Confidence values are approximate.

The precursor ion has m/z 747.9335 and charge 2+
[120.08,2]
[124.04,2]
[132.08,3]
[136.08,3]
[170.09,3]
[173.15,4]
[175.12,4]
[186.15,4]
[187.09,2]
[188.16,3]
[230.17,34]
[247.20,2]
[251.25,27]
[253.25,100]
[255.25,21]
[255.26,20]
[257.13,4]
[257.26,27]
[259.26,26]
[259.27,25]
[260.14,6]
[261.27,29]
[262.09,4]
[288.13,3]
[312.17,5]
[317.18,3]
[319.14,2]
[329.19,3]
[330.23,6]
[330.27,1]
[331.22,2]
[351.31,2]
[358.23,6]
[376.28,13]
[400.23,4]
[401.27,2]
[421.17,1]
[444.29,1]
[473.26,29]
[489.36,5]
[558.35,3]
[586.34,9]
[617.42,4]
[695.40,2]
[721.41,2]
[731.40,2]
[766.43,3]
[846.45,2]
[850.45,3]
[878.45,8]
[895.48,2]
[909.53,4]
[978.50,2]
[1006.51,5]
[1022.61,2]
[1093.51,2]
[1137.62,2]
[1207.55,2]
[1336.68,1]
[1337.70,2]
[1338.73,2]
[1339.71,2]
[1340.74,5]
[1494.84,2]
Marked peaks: y1 +K(tmt) = 376.28 | y2 +L = 489.36 | y3 +Q = 617.42 | y5 +YE = 909.53 | y6 +I = 1022.61 | b1 +(tmt)-Q = 358.23 | b2 +D = 473.26 | b3 +I = 586.34 | b5 +YE = 878.45 | b6 +Q = 1006.51 | a1 = 330.23 | a3 = 558.35 | a5 = 850.45 | a6 = 978.50 | imm. Y = 136.08 | intact tag = 230.17
Interpretation: (tmt)-QDIYEQLK(tmt)
Match confidence: high
Chemical formula: C62[13C]8H113N13[15N]2O20
Mass error: +1.9 ppm
Explained intensity: 26%
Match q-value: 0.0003
Protein match: 26S proteasome regulatory subunit N2 (MGAL_10B036886, A0A8B6FQD5)
Order not shown by the fragments: Y4-E5

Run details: The sample was sourced from Mytilus galloprovincialis. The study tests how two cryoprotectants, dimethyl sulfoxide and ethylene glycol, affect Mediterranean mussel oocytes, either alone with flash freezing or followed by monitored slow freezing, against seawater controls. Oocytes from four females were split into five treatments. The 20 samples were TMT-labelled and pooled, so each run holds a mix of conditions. Conditions of this sample: material: oocytes; multiplexed conditions: seawater control, DMSO 1.5 M, ethylene glycol 1.5 M, each cryoprotectant with flash freezing or monitored slow freezing; fraction: 4. Proteins were proteolysed with trypsin. The data come from LTQ Orbitrap Elite.